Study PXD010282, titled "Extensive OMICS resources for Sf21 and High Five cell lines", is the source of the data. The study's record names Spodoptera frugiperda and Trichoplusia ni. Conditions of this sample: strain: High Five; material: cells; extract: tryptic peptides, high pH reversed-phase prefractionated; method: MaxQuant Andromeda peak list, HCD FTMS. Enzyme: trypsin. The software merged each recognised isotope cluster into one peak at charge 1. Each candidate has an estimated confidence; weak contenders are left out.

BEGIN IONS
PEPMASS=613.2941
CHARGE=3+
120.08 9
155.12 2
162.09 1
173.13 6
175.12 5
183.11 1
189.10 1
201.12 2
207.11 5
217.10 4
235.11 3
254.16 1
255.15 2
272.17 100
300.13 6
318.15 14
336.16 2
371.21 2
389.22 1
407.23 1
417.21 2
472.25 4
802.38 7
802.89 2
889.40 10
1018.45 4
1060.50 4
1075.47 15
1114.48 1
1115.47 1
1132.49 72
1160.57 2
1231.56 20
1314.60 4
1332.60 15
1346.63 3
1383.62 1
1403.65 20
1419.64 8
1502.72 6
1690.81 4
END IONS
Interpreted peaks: 175.12 = y1+ +R, 272.17 = y2+ +P, 1160.57 = y11+, 1346.63 = y13+ +GE, 1403.65 = y14+ +G, 1502.72 = y15+ +V, 1690.81 = y17+ +ST, 235.11 = b2+ +FS, 336.16 = b3+ +T, 254.16 = y2-H2O+, 255.15 = y2-NH3+, 217.10 = b2-H2O+, 318.15 = b3-H2O+, 417.21 = b4-H2O+, 207.11 = a2+, 173.13 = internal TV-CO, 183.11 = internal TV-H2O, 201.12 = internal TV, 472.25 = internal DTVR, 120.08 = immonium F
Ranked matches:
- FSTVGGESGSADTVRDPR (0.90)
PTMs: none | Monoisotopic mass: 1836.8602 Da | Mass error: +0.1 ppm | Bonds covered: 8 of 17 | Measured neutral mass: 1836.860 Da | Order not fixed by the main ion series: G6-E7, S8-D16